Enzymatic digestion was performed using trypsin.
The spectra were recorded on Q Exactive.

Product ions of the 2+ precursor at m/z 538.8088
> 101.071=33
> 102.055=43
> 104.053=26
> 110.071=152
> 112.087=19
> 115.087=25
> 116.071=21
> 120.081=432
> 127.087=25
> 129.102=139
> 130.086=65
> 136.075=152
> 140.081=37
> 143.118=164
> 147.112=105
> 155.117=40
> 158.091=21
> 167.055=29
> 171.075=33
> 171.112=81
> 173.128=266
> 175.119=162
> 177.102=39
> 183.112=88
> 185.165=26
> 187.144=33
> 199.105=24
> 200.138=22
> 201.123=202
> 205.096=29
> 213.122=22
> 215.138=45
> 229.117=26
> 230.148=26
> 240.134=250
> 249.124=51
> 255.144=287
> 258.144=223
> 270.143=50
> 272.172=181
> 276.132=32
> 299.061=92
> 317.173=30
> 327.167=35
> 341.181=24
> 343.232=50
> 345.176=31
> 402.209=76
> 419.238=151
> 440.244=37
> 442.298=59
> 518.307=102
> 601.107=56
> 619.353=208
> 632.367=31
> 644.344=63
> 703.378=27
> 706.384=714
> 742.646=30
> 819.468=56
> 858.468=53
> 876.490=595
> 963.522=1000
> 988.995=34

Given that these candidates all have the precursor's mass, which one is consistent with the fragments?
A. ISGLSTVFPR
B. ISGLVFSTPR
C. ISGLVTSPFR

Answer: A

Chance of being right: 0.99
What each peak is: immonium R-17 at 112.087, immonium F at 120.081, internal-GL-28 at 143.118, y1-17 at 158.091, internal-GL at 171.112, a2 at 173.128, y1 at 175.119, b2-18 at 183.112, b2 at 201.123, a3 at 230.148, b3-18 at 240.134, y2-17 at 255.144, b3 at 258.144, y2 at 272.172, internal-SGLS at 345.176, y3-17 at 402.209, y3 at 419.238, b5-18 at 440.244, y4 at 518.307, y5 at 619.353, y6 at 706.384, y7 at 819.468, y8 at 876.490, y9 at 963.522